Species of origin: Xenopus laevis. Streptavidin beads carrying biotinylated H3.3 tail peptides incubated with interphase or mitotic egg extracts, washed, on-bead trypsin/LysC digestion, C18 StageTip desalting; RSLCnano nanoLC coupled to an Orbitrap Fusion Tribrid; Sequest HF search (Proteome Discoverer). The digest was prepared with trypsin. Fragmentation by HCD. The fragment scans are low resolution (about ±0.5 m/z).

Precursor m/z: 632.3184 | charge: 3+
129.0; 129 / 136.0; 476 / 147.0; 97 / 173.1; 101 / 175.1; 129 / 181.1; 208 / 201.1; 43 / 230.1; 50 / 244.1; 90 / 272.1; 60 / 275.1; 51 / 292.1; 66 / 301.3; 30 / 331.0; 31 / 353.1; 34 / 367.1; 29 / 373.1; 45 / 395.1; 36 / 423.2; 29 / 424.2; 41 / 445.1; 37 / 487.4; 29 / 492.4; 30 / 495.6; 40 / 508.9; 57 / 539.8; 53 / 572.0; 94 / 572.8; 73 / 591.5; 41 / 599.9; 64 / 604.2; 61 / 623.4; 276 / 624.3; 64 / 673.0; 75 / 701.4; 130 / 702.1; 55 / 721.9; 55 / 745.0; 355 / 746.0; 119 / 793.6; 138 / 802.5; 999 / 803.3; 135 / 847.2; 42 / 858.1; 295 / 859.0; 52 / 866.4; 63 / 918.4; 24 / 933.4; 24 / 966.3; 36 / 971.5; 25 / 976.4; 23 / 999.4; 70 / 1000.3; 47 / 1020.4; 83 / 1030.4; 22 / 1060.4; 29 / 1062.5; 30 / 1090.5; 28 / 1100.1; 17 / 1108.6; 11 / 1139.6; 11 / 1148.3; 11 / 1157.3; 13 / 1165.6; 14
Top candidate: YQDSGVTQPLRPYTNR
Confidence: very strong, 99%
Modifications: none
Chemical formula: C82H127N25O27
Theoretical neutral mass: 1893.9333 Da
Mass error: +0.0 ppm
Explained intensity: 51%
Bond coverage: 8 of 15
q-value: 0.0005
Measured neutral mass: 1893.933 Da
Peaks accounted for: 175.1 y1; 508.9 y8(2+); 673.0 y11(2+); 701.4 y12(2+); 745.0 y13(2+); 802.5 y14(2+); 866.4 y15(2+); 292.1 b2; 976.4 b9; 272.1 y2-NH3; 793.6 y14-H2O(2+); 275.1 b2-NH3; 623.4 y10(2+) or b11(2+); 136.0 immonium Y